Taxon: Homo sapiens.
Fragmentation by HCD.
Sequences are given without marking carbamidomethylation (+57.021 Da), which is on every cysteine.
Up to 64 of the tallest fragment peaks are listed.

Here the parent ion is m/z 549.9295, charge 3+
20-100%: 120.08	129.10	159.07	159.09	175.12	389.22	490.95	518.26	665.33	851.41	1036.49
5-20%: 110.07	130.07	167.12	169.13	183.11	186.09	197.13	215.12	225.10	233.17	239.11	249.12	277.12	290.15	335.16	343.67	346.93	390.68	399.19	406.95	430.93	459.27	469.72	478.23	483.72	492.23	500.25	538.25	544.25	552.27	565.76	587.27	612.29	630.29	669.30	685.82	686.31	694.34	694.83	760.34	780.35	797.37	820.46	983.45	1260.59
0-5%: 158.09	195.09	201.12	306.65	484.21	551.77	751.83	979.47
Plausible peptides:
#1 KMQSHGQWFEVDR 0.99
Molecular formula: C72H106N22O21S
Calculated mass: 1646.7624 Da
Error: +2.6 ppm
Backbone bonds with an ion: 10 of 12
Protein: Copine-4 (CPNE4, Q96A23)
Neutral mass: 1646.767 Da
Assignments: imm(H) 110.07; imm(F) 120.08; y1-NH3 158.09; imm(W) 159.09; y1 175.12; internal GQ 186.09; internal HG 195.09; internal SH 225.10; internal FE-CO 249.12; internal FE 277.12; y2 290.15; b5++ 306.65; b6++ 335.16; y3 389.22; b7-NH3++ 390.68; b7++ 399.19; b8-NH3++ 483.72; b8++ 492.23; y4-H2O 500.25; y4 518.26; parent-NH3+++ 544.25; b9++ 565.76; y9++ 587.27; b5 612.29; b10++ 630.29; y5 665.33; y11-H2O++ 685.82; y11-NH3++ 686.31; y12-NH3++ 751.83; y12++ 760.34; b7-NH3 780.35; b7 797.37; y6 851.41; y7 979.47; b8 983.45; y8 1036.49